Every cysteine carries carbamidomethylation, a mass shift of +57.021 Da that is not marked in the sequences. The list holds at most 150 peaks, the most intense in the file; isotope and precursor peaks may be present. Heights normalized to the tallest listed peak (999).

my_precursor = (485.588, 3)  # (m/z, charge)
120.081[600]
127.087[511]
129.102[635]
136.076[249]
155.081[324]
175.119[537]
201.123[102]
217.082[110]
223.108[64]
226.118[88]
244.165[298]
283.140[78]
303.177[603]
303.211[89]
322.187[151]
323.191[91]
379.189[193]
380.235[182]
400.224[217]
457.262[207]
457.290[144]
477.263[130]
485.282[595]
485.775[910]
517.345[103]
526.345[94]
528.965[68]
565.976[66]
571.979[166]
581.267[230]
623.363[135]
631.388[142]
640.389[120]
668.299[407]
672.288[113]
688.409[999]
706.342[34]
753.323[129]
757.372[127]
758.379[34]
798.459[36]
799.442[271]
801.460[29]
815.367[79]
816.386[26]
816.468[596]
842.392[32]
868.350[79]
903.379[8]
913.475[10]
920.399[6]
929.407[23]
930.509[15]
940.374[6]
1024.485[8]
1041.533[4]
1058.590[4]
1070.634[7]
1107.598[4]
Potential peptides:
#1 KRLQNFSYDQR (0.99)
Modifications: none
Chemical formula: C63H99N21O19
Theoretical neutral mass: 1453.7426 Da
Share of listed intensity explained: 27%
Bonds covered: 6 of 10
Protein: RNA-binding protein 12 (RBM12, Q9NTZ6)
Position in protein: 519-529
Order not shown by the fragments: K1-Q4, Y8-D9
Assigned peaks: imm. F (120.081), imm. Y (136.076), y1 (175.119), y2 (303.177), b4 (526.345), y4 (581.267), b5-NH3 (623.363), b5 (640.389), y5 (668.299), y6 (815.367), y7 (929.407)

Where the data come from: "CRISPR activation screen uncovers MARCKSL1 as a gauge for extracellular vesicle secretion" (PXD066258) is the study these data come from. Organism(s): Homo sapiens. Peptides were generated by digestion with trypsin. Fragmentation was carried out by HCD.